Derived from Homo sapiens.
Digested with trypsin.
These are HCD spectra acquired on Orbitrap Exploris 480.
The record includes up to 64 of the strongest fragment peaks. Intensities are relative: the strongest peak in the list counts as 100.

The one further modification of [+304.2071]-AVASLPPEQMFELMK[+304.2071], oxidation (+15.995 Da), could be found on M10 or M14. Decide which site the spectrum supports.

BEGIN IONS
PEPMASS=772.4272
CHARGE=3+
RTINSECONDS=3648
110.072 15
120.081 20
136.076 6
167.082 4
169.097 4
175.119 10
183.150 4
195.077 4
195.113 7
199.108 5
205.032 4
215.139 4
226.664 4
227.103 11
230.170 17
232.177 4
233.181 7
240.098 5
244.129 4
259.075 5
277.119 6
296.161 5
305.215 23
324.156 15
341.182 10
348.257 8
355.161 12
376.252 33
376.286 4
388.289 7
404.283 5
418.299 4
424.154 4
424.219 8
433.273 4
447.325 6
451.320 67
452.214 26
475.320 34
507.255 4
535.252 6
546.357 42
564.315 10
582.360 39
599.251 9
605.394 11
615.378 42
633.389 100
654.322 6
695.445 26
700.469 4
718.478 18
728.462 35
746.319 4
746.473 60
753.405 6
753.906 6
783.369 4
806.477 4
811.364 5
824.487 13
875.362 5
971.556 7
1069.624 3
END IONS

It sits on M10: [+304.2071]-AVASLPPEQM[+15.9949]FELMK[+304.2071]. The signal assigned to y2 at 582.360, y3 at 695.445 and y4 at 824.487 is compatible with M10 and not with M14.

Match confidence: 99%
Peaks accounted for:
451.320 → y1
582.360 → y2
695.445 → y3
824.487 → y4
971.556 → y5
376.252 → b1
475.320 → b2
546.357 → b3
633.389 → b4
746.473 → b5
1069.624 → b8
806.477 → y4-H2O
615.378 → b4-H2O
728.462 → b5-H2O
348.257 → a1
447.325 → a2
605.394 → a4
718.478 → a5
195.113 → internal-PP
199.108 → internal-PE-CO
227.103 → internal-PE
277.119 → internal-FE
324.156 → internal-PPE
355.161 → internal-PEQ
424.154 → internal-M[+15.9949]FE
452.214 → internal-PPEQ
599.251 → internal-PPEQM[+15.9949]
746.319 → internal-PPEQM[+15.9949]F
120.081 → immonium F
305.215 → whole tag